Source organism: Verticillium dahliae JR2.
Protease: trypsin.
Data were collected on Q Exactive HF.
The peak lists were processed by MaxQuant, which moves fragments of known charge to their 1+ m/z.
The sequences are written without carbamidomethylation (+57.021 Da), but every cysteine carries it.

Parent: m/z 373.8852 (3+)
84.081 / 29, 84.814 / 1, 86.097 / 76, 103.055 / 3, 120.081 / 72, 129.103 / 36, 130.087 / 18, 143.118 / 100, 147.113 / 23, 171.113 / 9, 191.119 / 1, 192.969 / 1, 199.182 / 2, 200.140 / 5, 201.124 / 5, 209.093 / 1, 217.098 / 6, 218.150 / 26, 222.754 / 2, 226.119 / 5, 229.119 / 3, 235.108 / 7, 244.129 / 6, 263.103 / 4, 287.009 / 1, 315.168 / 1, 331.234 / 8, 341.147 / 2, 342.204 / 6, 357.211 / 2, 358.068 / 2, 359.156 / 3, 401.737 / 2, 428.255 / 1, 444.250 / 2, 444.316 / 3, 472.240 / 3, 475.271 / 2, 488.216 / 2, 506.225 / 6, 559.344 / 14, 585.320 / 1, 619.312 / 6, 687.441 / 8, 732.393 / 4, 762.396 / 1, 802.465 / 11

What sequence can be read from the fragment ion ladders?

With m/z 373.8852 and charge 3+, the precursor has a neutral mass of 1118.634 Da.

The y series is read from the C-terminus and starts from water plus a proton (19.018):
y1 147.113: +128.095 = K
y2 218.150: +71.037 = A
y3 331.234: +113.084 = L/I
y4 444.316: +113.082 = L/I
y5 559.344: +115.028 = D
y6 687.441: +128.097 = K
y7 802.465: +115.024 = D
MH+ exceeds the last y ion by 317.18, corresponding to a stretch of undetermined residues

That gives [317.18 Da]DKDLLAK; these steps do not settle the rest. I and L are not distinguished.

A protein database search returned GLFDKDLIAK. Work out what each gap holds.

317.18: GLF, 317.174 by calculation
Total: 1118.634 Da calculated, 1118.634 Da from the precursor.

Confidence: very strong, 99%
Identified fragments:
immonium K-17 84.081
immonium L/I 86.097
immonium F 120.081
y1-18 129.103
y1-17 130.087
a2 143.118
y1 147.113
b2 171.113
y2-18 200.140
y2-17 201.124
y2 218.150
internal DL 229.119
internal FD-28 235.108
internal DK 244.129
internal FD 263.103
y3 331.234
internal DLI 342.204
internal KDL 357.211
internal DKD 359.156
y7^2+ 401.737
y4 444.316
internal DKDL 472.240
y8^2+ 475.271
internal FDKD 506.225
y5 559.344
y6 687.441
y7 802.465